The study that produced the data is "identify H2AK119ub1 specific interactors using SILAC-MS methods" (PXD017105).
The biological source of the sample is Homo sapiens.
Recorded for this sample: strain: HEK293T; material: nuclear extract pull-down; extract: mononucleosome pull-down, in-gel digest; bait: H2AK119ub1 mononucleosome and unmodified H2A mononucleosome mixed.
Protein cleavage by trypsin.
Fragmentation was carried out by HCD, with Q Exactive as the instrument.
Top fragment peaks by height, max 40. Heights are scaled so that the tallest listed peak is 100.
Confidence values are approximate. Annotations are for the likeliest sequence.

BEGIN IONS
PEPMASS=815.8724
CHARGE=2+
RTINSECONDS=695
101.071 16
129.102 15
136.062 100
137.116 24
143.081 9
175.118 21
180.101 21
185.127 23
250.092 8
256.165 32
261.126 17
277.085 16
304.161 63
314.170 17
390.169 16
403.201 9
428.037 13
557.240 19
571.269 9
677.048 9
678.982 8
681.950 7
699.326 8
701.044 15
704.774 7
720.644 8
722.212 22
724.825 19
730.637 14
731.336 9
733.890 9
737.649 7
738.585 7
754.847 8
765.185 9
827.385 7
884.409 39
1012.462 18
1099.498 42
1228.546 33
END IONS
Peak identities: imm. Q (101.07), b2 (143.08), y1 (185.13), b3 (256.17), y2 (314.17), internal-LM(+15.99)E (390.17), b4 (403.20), y4 (571.27), y5 (699.33), y6 (827.39), y7 (884.41), y8 (1012.46), y9 (1099.50), y10 (1228.55)
ID: AALM(+15.99)ESQGQQQEER(+10.01) [high]
Monoisotopic mass: 1629.7292 Da
Error: +0.6 ppm
Share of listed intensity explained: 37%
Bond coverage: 11 of 13
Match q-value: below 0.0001
Order not fixed by the main ion series: Q11-E12